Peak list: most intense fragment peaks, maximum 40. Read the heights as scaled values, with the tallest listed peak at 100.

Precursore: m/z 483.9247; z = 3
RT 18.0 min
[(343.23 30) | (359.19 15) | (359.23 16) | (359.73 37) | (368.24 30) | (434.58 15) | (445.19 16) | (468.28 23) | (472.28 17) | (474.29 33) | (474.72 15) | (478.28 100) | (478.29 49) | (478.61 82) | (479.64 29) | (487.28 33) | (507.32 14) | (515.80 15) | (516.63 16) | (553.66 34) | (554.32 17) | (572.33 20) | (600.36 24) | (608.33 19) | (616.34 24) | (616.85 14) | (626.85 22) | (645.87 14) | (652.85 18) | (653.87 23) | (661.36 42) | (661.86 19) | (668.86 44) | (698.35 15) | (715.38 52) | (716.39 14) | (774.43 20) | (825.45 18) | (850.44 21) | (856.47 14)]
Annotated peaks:
y4	478.28
y6²⁺ +EK	368.24
y7 +D	850.44
y10²⁺ +GSL	554.32
y12²⁺ +DV	661.36
b3 +KDV	343.23
b5 +GS	487.28
b6 +L	600.36
b7 +D	715.38
b11²⁺	616.34
b7 13C	716.39
ID: KDVGSLDEKMKSL 99%
Chemical formula: C61H108N16O22S | Theoretical neutral mass: 1448.7545 Da | Bonds covered: 7 of 12 | From protein: Protein S100-A13 (S100A13, Q99584) | Measured neutral mass: 1448.752 Da

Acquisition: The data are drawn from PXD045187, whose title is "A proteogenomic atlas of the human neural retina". The sample material stems from Homo sapiens. Digestion of the proteins employed chymotrypsin. Instrument | timsTOF Pro 2. MS2 resolution: low (0.5 m/z tolerance).